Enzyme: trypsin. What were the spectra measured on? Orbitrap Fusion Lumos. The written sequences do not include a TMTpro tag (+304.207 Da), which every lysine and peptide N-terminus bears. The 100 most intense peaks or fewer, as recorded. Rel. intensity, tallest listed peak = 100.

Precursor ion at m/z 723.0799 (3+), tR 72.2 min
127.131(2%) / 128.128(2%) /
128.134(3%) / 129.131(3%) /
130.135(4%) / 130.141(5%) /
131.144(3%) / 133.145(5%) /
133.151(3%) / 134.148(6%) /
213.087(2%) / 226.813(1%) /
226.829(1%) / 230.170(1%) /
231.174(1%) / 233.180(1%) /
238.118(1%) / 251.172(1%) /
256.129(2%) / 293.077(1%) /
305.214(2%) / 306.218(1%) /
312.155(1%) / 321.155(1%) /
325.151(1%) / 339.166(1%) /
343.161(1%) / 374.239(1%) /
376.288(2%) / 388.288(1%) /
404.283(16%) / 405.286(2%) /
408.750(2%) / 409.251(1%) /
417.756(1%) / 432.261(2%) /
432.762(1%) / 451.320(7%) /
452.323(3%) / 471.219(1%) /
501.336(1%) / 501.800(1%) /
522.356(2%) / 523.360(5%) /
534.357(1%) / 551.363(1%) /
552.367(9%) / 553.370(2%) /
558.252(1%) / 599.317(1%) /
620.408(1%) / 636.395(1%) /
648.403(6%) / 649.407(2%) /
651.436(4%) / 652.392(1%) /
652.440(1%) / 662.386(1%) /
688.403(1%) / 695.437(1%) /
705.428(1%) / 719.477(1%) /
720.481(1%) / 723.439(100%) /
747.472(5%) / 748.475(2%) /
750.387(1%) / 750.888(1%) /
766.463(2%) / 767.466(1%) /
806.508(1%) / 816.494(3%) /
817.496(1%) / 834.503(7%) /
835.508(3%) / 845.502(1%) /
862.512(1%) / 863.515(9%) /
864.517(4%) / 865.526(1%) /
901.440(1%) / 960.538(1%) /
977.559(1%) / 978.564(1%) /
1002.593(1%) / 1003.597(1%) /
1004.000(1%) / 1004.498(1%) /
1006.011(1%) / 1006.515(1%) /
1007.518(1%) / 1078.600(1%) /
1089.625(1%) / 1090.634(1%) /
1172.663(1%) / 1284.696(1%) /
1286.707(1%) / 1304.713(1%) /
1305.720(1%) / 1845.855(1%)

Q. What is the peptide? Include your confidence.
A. VPFVSPASTNPDVTK
Estimated probability: 0.99

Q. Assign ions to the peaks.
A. {"127.131": "reporter", "128.128": "reporter", "128.134": "reporter", "129.131": "reporter", "130.135": "reporter", "130.141": "reporter", "131.144": "reporter", "133.145": "reporter", "133.151": "reporter", "134.148": "reporter", "213.087": "int. PD", "238.118": "int. SPA-H2O", "256.129": "int. SPA", "305.214": "cleaved tag", "306.218": "cleaved tag iso1", "312.155": "int. PDV", "343.161": "int. SPAS", "376.288": "a1", "404.283": "b1", "405.286": "b1 iso1", "432.261": "y5++", "432.762": "y5++ iso1", "451.320": "y1", "452.323": "y1 iso1", "471.219": "int. PASTN", "501.336": "b2", "534.357": "y2-H2O", "552.367": "y2", "553.370": "y2 iso1", "599.317": "int. PFVSPA", "620.408": "a3", "648.403": "b3", "649.407": "b3 iso1", "651.436": "y3", "652.440": "y3 iso1", "719.477": "a4", "720.481": "a4 iso1", "747.472": "b4", "748.475": "b4 iso1", "766.463": "y4", "767.466": "y4 iso1", "806.508": "a5", "816.494": "b5-H2O", "817.496": "b5-H2O iso1", "834.503": "b5", "835.508": "b5 iso1", "845.502": "y5-H2O", "863.515": "y5", "864.517": "y5 iso1", "865.526": "y5 iso2", "960.538": "y6-NH3", "977.559": "y6", "978.564": "y6 iso1", "1002.593": "b7", "1003.597": "b7 iso1", "1078.600": "y7", "1089.625": "b8", "1090.634": "b8 iso1", "1172.663": "b9-H2O", "1286.707": "b10-H2O", "1304.713": "b10", "1305.720": "b10 iso1"}